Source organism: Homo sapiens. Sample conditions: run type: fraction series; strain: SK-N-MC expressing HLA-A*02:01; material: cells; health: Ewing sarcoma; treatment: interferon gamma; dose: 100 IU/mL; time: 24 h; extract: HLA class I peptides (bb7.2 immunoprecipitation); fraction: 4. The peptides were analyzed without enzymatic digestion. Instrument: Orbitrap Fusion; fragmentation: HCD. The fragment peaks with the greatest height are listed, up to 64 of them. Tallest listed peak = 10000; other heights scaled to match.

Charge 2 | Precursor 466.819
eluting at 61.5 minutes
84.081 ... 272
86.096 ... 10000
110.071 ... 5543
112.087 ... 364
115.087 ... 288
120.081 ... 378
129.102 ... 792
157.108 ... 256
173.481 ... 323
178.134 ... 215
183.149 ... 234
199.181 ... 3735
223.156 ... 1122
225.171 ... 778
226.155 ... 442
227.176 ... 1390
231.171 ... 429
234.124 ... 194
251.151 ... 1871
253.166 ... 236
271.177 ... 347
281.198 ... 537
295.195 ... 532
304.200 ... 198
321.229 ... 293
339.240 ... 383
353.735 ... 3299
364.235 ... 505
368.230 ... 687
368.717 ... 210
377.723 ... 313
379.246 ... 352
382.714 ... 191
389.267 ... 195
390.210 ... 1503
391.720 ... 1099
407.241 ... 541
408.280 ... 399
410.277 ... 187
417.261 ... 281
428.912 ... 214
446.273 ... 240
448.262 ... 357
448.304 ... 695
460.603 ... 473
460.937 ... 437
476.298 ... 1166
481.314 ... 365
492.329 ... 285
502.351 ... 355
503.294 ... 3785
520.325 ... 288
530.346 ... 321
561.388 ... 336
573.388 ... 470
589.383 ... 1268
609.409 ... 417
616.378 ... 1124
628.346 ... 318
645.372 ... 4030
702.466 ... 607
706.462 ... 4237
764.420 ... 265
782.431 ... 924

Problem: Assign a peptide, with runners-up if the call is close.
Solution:
* LLPKLHIV - confident

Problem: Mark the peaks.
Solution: {"imm. K-NH3": 84.081, "imm. L/I": 86.096, "imm. H": 110.071, "a2": 199.181, "LH-CO internal": 223.156, "PK internal": 226.155, "b2": 227.176, "y2": 231.171, "LH internal": 251.151, "LPK internal": 339.240, "y6++": 353.735, "LHI internal": 364.235, "y3": 368.230, "KLH internal": 379.246, "b7++": 408.280, "y7++": 410.277, "PKLH internal": 476.298, "y4": 481.314, "KLHI internal": 492.329, "PKLHI internal": 589.383, "y5": 609.409, "b6": 702.466, "y6": 706.462}

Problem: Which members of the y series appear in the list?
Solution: y2, y3, y4, y5, y6 and y7.

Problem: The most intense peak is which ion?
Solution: m/z: 86.096 | Ion: imm. L/I | Description: the immonium ion of leucine or isoleucine

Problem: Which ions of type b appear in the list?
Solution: b2, b6 and b7.

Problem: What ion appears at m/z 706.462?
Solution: What appears at m/z 706.462 is y6, namely the last 6 residues (PKLHIV), charge 1+.